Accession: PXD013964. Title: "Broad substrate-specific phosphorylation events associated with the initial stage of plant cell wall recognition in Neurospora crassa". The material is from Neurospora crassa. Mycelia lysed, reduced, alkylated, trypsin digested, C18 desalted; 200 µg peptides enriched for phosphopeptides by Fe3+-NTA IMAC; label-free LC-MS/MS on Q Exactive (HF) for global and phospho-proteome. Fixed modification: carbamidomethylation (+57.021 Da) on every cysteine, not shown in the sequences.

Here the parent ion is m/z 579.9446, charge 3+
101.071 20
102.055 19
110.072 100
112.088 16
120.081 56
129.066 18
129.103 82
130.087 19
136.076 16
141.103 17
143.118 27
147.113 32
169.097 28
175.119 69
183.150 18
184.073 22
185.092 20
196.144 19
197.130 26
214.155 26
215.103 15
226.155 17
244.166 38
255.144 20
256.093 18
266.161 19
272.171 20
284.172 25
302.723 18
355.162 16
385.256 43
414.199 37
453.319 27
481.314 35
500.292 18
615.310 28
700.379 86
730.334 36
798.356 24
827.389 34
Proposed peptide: VRFS(ph)LDIPDDDLPR
Match confidence: almost certain
Competing matches: none in contention
Monoisotopic mass: 1736.8135 Da; Matched intensity: 38%; Backbone bonds with an ion: 7 of 13
Identified fragments: 700.379 b6-H3PO4, 175.119 y1, 120.081 b2-NH3²⁺, 385.256 y3, 414.199 y7²⁺, 730.334 y6, 827.389 y7, 615.310 y5, 798.356 b6, 255.144 y2-NH3, 272.171 y2, 112.088 immonium R-NH3